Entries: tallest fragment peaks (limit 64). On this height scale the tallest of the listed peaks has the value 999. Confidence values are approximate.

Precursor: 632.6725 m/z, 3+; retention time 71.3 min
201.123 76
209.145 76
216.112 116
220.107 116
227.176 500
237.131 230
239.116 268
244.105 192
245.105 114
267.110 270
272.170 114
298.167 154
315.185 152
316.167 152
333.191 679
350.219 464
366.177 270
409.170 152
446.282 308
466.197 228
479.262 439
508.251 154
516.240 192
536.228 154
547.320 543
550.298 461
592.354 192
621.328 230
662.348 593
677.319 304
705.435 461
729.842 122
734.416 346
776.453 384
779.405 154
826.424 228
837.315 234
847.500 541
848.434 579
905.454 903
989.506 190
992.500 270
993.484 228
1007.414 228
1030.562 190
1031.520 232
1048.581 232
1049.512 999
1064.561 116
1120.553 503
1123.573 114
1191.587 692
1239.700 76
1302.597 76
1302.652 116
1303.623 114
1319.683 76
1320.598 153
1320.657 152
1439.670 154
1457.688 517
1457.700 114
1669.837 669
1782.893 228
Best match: LLIVHEAAGSGWDTLWK (confident)
PTMs: none
Elemental formula: C89H134N22O24
Error: +0.8 ppm
Explained intensity: 67%
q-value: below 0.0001
Residues whose order the peaks leave open: I3-V4, W16-K17
Peak labels: 227.176 = b2; 239.116 = int HE-CO; 267.110 = int HE; 316.167 = y2-NH3; 333.191 = y2; 350.219 = int IVH; 366.177 = int VHE; 446.282 = y3; 479.262 = int IVHE; 547.320 = y4; 662.348 = y5; 705.435 = b6; 776.453 = b7; 826.424 = y15-H2O++; 847.500 = b8; 848.434 = y6; 905.454 = y7; 992.500 = y8; 1030.562 = b11-H2O; 1048.581 = b11; 1049.512 = y9; 1120.553 = y10; 1191.587 = y11; 1302.597 = y12-H2O; 1320.598 = y12; 1439.670 = y13-H2O; 1457.688 = y13; 1669.837 = y15; 1782.893 = y16

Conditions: Species sampled: Oncorhynchus mykiss. Sample details: material: posterior intestinal mucosa; treatment: Yersinia ruckeri biotype 1 (CSF007-82) bath exposure; time: 3 days post exposure; extract: FASP tryptic digest. The digesting enzyme was trypsin. Spectrometer: TripleTOF 5600.